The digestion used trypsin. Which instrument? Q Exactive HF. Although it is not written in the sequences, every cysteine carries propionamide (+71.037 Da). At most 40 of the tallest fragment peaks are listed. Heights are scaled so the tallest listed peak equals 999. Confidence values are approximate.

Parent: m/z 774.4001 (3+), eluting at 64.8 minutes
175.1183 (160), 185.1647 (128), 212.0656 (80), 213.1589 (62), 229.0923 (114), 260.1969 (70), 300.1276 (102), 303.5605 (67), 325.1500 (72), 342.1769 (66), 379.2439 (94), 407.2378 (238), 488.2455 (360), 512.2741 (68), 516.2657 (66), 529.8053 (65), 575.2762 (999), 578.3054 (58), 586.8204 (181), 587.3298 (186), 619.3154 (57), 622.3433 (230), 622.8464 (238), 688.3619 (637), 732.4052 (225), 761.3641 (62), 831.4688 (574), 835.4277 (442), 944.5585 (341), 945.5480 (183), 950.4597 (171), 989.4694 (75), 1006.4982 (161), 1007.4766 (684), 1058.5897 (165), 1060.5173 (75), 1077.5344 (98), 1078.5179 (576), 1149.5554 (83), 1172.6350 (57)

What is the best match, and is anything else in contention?
VIGHPDIVINNAAGN(deam)FISPSER
Certainty: very high, 99%
Other candidates: none close

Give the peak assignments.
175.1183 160 y1
185.1647 128 a2
212.0656 80 ?
213.1589 62 b2
229.0923 114 internal-NN
260.1969 70 ?
300.1276 102 internal-NNA
303.5605 67 ?
325.1500 72 ?
342.1769 66 internal-INN
379.2439 94 a4
407.2378 238 b4
488.2455 360 y4
512.2741 68 ?
516.2657 66 ?
529.8053 65 b10++
575.2762 999 y5
578.3054 58 b11-NH3++
586.8204 181 b11++
587.3298 186 ?
619.3154 57 b6
622.3433 230 b12++
622.8464 238 b12++ isotope
688.3619 637 y6
732.4052 225 b7
761.3641 62 ?
831.4688 574 b8
835.4277 442 y7
944.5585 341 b9
945.5480 183 ?
950.4597 171 y8
989.4694 75 y9-H2O
1006.4982 161 ?
1007.4766 684 y9
1058.5897 165 b10
1060.5173 75 y10-H2O
1077.5344 98 ?
1078.5179 576 y10
1149.5554 83 y11
1172.6350 57 b11

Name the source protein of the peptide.
2,4-dienoyl-CoA reductase [(3E)-enoyl-CoA-producing], mitochondrial (DECR1, A0A3Q1LNW7), residues 128 to 149.

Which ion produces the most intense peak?
For m/z 575.2762, the assignment is y5: the last 5 residues (SPSER), charge 1+.

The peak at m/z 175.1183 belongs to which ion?
The m/z 175.1183 peak is y1, meaning the last residue (R), charge 1+.